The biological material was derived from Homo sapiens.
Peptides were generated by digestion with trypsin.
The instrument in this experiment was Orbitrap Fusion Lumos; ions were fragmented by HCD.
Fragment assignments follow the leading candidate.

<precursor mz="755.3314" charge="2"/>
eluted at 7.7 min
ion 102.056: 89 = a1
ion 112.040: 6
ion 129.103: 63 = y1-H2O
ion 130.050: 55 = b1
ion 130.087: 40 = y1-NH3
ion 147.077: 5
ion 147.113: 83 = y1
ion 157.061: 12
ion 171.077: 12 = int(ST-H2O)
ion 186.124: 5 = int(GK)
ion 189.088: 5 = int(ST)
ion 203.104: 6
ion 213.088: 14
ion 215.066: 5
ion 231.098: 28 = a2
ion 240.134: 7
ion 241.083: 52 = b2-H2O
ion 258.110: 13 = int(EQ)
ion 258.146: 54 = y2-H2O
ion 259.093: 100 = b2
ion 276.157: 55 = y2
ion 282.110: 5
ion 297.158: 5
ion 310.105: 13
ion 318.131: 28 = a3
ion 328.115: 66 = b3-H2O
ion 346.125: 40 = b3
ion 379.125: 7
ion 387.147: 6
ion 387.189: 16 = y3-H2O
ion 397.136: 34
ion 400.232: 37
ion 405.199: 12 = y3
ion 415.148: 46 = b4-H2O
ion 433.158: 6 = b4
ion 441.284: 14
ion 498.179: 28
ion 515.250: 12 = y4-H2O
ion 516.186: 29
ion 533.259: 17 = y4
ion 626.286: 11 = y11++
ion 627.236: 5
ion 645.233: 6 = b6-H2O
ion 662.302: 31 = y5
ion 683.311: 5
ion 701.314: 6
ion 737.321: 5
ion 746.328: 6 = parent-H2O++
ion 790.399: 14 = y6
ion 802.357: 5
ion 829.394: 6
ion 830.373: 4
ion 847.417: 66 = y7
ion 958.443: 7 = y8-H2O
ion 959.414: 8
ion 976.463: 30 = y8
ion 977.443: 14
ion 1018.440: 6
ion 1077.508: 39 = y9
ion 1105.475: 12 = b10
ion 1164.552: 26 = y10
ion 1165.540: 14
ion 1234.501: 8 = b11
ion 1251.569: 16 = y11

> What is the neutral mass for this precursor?
By the relation M = (m/z − 1.00728) × 2, M is 1508.648 Da.

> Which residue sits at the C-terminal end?
K = lysine.

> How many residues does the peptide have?
The peptide has 13 residues.

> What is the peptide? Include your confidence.
[Formyl]-TESSTEGKEQEEK
Confidence: 0.90
Other contenders: -

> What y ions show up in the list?
y1, y2, y3, y4, y5, y6, y7, y8, y9, y10 and y11.

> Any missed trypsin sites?
The count is 1, after K8.